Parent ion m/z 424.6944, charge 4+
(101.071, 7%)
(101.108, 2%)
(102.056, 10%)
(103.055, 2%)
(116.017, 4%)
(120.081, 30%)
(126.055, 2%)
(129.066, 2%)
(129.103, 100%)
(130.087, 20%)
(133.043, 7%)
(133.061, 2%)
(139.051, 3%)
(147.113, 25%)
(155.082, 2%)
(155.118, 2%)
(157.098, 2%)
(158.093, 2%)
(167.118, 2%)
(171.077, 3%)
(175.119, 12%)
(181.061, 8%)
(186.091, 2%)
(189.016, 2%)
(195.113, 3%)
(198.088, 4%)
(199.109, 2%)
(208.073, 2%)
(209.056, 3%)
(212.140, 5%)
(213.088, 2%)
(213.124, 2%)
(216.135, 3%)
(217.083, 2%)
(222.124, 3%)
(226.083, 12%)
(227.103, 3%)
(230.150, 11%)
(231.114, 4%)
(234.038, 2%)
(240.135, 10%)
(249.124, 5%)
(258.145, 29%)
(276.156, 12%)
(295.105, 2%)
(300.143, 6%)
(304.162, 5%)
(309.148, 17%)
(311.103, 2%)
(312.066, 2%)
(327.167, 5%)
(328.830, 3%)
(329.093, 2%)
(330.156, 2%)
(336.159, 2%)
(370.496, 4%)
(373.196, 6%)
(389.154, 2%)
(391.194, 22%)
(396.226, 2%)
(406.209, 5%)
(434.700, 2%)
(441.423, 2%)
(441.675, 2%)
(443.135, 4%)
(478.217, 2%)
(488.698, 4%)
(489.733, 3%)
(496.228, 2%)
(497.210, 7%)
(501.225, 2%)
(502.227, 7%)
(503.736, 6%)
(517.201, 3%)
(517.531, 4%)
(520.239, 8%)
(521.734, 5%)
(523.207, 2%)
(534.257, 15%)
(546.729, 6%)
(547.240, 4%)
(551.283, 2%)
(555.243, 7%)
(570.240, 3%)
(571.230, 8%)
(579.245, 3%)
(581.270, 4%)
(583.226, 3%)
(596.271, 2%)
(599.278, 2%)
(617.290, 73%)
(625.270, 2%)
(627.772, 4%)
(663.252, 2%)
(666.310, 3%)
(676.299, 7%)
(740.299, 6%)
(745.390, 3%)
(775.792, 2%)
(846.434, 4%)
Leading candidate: ESKPPDSSKDECM(+15.99)VK
Confidence in the match: strong
Formula: C68H114N18O28S2 | Theoretical neutral mass: 1694.7491 Da | Precursor mass error: -0.4 ppm | Share of listed intensity explained: 30% | Backbone bonds with an ion: 11 of 14 | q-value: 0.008 | Taxon: Bos taurus | Order not shown by the fragments: E1-S2, C12-V14
Assignments: immonium K = 101.108, a1 = 102.056, y1-H2O = 129.103, y1-NH3 = 130.087, y1 = 147.113, b2 = 217.083, b3-H2O = 327.167, y7(2+) = 434.700, y8(2+) = 478.217, y9-CH4SO(2+) = 489.733, y4 = 496.228, y9(2+) = 521.734, y10-H2O(2+) = 570.240, y10(2+) = 579.245, y5 = 625.270, y11(2+) = 627.772, y12(2+) = 676.299, y6 = 740.299

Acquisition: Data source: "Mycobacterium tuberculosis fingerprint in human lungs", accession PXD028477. Organisms in this study: Homo sapiens and Mycobacterium tuberculosis H37Rv. Experimental condition: material: exhaled breath condensate; extract: total protein, trypsin digest. Digested with trypsin. These spectra were measured on Q Exactive HF-X.